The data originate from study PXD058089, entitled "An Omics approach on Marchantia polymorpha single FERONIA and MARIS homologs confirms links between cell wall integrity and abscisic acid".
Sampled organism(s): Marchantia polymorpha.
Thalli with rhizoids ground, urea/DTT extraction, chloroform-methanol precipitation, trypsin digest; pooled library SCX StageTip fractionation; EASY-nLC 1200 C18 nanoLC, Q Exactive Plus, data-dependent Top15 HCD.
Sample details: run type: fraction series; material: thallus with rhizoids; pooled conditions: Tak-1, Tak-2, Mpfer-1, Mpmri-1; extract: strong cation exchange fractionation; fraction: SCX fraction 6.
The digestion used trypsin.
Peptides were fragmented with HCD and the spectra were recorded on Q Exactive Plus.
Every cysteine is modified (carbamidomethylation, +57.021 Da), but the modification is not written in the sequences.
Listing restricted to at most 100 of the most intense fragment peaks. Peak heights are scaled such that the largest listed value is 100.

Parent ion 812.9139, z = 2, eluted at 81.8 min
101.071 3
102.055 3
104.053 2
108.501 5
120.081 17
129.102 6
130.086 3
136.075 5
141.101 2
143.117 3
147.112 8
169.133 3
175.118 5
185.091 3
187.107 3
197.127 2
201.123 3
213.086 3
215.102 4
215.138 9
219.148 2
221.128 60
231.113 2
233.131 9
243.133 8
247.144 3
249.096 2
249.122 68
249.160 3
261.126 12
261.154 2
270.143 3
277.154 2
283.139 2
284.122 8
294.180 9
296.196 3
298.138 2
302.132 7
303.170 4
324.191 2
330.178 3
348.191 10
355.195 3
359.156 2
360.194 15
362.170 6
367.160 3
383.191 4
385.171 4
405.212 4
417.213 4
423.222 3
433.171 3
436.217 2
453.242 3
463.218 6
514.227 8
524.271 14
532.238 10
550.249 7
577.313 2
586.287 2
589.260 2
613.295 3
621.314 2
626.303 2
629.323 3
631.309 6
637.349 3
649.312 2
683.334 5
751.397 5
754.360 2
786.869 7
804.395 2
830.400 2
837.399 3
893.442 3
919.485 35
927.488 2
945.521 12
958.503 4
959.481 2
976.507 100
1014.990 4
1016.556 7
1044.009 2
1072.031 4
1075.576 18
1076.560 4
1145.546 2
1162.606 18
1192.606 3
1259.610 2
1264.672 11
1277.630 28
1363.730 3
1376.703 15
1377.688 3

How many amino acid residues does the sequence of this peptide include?
Number of residues: 15.

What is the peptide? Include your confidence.
TFVDSVGPANITEFK
Certainty: 99%

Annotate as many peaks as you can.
{"y1 +K": 147.112, "y2 +F": 294.180, "y3 +E": 423.222, "y4 +T": 524.271, "y5 +I": 637.349, "y6 +N": 751.397, "y8 +PA": 919.485, "y9 +G": 976.507, "y10 +V": 1075.576, "y11 +S": 1162.606, "y12 +D": 1277.630, "y13 +V": 1376.703, "b2 +TF": 249.122, "b3 +V": 348.191, "b4 +D": 463.218, "b5 +S": 550.249, "b6 +V": 649.312, "y1-H2O": 129.102, "y1-NH3": 130.086, "y2-NH3": 277.154, "y3-H2O": 405.212, "y9-H2O": 958.503, "y9-NH3": 959.481, "b2-H2O": 231.113, "b3-H2O": 330.178, "b5-H2O": 532.238, "b6-H2O": 631.309, "a2": 221.128, "precursor-NH3²⁺": 804.395, "SV internal": 187.107, "IT-H2O internal": 197.127, "VD internal": 215.102, "IT internal": 215.138, "FV-CO internal": 219.148, "FV internal": 247.144, "PAN internal": 283.139, "VDS-H2O internal": 284.122, "VDS internal": 302.132, "DSVG internal": 359.156, "FVD internal": 362.170, "imm. E": 102.055, "imm. F": 120.081}

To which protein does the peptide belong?
Threonine dehydratase (Mp_4g17110, A0AAF6BAR2), residues 509 to 523.

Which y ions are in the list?
y1, y2, y3, y4, y5, y6, y8, y9, y10, y11, y12 and y13.

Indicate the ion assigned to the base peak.
The peak at m/z 976.507 belongs to y9, i.e. the last 9 residues (GPANITEFK), charge 1+.

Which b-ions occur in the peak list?
b2, b3, b4, b5 and b6.